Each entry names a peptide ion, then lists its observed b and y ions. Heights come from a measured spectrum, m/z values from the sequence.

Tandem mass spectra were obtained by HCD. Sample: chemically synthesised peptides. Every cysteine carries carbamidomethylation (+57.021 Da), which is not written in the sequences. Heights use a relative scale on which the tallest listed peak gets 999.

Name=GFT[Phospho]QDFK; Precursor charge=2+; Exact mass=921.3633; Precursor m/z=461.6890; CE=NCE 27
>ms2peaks
718.281 | 180 = y(5)+
629.197 | 40 = b(5)+
537.267 | 230 = y(4)+
433.178 | 80 = y(6)++
409.208 | 190 = y(3)+
386.111 | 40 = b(3)+
294.181 | 999 = y(2)+
269.137 | 10 = y(4)++
205.097 | 230 = b(2)+
147.113 | 250 = y(1)+

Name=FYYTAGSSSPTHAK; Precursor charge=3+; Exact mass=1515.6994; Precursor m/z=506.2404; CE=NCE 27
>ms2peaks
1043.512 | 171 = y(11)+
942.464 | 285 = y(10)+
871.427 | 428 = y(9)+
685.323 | 143 = y(13)++
640.341 | 314 = y(6)+
603.791 | 400 = y(12)++
575.250 | 114 = b(4)+
553.309 | 571 = y(5)+
522.259 | 200 = y(11)++
474.202 | 114 = b(3)+
471.736 | 143 = y(10)++
456.257 | 114 = y(4)+
436.217 | 114 = y(9)++
355.209 | 143 = y(3)+
320.674 | 143 = y(6)++
311.139 | 999 = b(2)+
277.158 | 257 = y(5)++
218.150 | 200 = y(2)+
147.113 | 114 = y(1)+

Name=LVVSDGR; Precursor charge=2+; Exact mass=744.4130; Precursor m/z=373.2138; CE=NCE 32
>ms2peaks
632.336 | 180 = y(6)+
533.268 | 999 = y(5)+
434.199 | 260 = y(4)+
347.167 | 60 = y(3)+
232.140 | 679 = y(2)+
213.160 | 170 = b(2)+
175.119 | 50 = y(1)+

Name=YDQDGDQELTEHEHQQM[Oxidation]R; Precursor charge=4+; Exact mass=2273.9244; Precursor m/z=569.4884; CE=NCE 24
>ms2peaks
951.333 | 247 = b(8)+
934.895 | 259 = y(15)++
877.382 | 148 = y(14)++
822.290 | 160 = b(7)+
791.357 | 111 = y(12)++
727.328 | 542 = y(11)++
704.628 | 407 = y(17)+++
694.231 | 173 = b(6)+
666.285 | 567 = y(16)+++
662.807 | 999 = y(10)++
623.599 | 395 = y(15)+++
606.265 | 974 = y(9)++
585.257 | 308 = y(14)+++
578.271 | 49 = y(4)+
555.741 | 210 = y(8)++
527.907 | 111 = y(12)+++
522.183 | 74 = b(4)+
491.220 | 148 = y(7)++
485.221 | 74 = y(11)+++
450.213 | 49 = y(3)+
442.207 | 136 = y(10)+++
407.156 | 123 = b(3)+
289.639 | 49 = y(4)++
279.098 | 456 = b(2)+

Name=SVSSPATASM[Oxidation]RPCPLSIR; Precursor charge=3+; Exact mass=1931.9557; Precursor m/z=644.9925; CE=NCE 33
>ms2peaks
873.935 | 999 = y(16)++
830.419 | 228 = y(15)++
786.903 | 799 = y(14)++
738.377 | 285 = y(13)++
702.858 | 314 = y(12)++
652.334 | 128 = y(11)++
616.816 | 86 = y(10)++
499.782 | 14 = y(8)++
361.172 | 14 = b(4)+
274.140 | 100 = b(3)+
187.108 | 500 = b(2)+
175.119 | 100 = y(1)+

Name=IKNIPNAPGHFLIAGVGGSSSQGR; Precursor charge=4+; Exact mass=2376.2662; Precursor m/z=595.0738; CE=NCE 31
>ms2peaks
1302.732 | 20 = b(12)+
1189.648 | 30 = b(11)+
1188.633 | 10 = y(13)+
1075.549 | 100 = y(12)+
962.465 | 20 = y(11)+
922.513 | 20 = b(19)++
891.428 | 50 = y(10)+
878.996 | 20 = b(18)++
850.486 | 50 = b(17)++
821.975 | 80 = b(16)++
772.441 | 809 = b(15)++
755.401 | 10 = y(23)+++
751.446 | 60 = b(7)+
743.930 | 140 = b(14)++
735.338 | 999 = y(8)+
708.411 | 330 = b(13)++
678.317 | 400 = y(7)+
673.365 | 30 = b(21)+++
651.870 | 440 = b(12)++
621.295 | 270 = y(6)+
615.344 | 20 = b(19)+++
595.327 | 330 = b(11)++
594.820 | 80 = y(13)++
567.326 | 10 = b(17)+++
534.263 | 539 = y(5)+
521.793 | 50 = b(10)++
515.296 | 30 = b(15)+++
496.289 | 40 = b(14)+++
481.736 | 10 = y(11)++
472.610 | 20 = b(13)+++
469.313 | 110 = b(4)+
447.231 | 509 = y(4)+
434.915 | 20 = b(12)+++
417.707 | 40 = y(9)++
397.221 | 40 = b(11)+++
376.227 | 20 = b(7)++
368.173 | 30 = y(8)++
360.199 | 180 = y(3)+
356.229 | 120 = b(3)+
339.662 | 20 = y(7)++
311.151 | 30 = y(6)++
267.635 | 40 = y(5)++
242.186 | 90 = b(2)+
232.140 | 100 = y(2)+
175.119 | 60 = y(1)+

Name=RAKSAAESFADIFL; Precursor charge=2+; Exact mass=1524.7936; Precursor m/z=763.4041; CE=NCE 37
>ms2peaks
1247.638 | 80 = b(12)+
1134.554 | 999 = b(11)+
1019.527 | 50 = b(10)+
948.490 | 40 = b(9)+
801.421 | 120 = b(8)+
714.389 | 240 = b(7)+
585.347 | 60 = b(6)+
567.781 | 849 = b(11)++
514.310 | 40 = b(5)+
510.267 | 40 = b(10)++
474.749 | 80 = b(9)++
401.214 | 120 = b(8)++
357.698 | 40 = b(7)++
279.170 | 310 = y(2)+
132.102 | 60 = y(1)+

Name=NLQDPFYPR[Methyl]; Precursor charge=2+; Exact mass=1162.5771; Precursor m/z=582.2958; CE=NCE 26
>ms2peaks
936.457 | 609 = y(7)+
878.404 | 30 = b(7)+
808.399 | 579 = y(6)+
693.372 | 999 = y(5)+
596.319 | 40 = y(4)+
525.274 | 50 = y(8)++
471.220 | 120 = b(4)+
468.732 | 110 = y(7)++
449.251 | 60 = y(3)+
404.703 | 20 = y(6)++
356.193 | 170 = b(3)+
347.190 | 120 = y(5)++
286.187 | 210 = y(2)+
228.134 | 310 = b(2)+
189.135 | 10 = y(1)+

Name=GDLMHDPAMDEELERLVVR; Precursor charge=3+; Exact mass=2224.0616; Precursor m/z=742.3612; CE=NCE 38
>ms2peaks
970.472 | 20 = y(16)++
904.952 | 50 = y(15)++
836.422 | 110 = y(14)++
778.909 | 999 = y(13)++
730.382 | 40 = y(12)++
694.864 | 30 = y(11)++
669.266 | 70 = b(6)+
642.441 | 20 = y(5)+
629.344 | 20 = y(10)++
571.830 | 210 = y(9)++
554.239 | 30 = b(5)+
507.309 | 50 = y(8)++
486.340 | 30 = y(4)+
442.787 | 40 = y(7)++
373.256 | 20 = y(3)+
286.140 | 180 = b(3)+
274.187 | 30 = y(2)+
175.119 | 210 = y(1)+
173.056 | 20 = b(2)+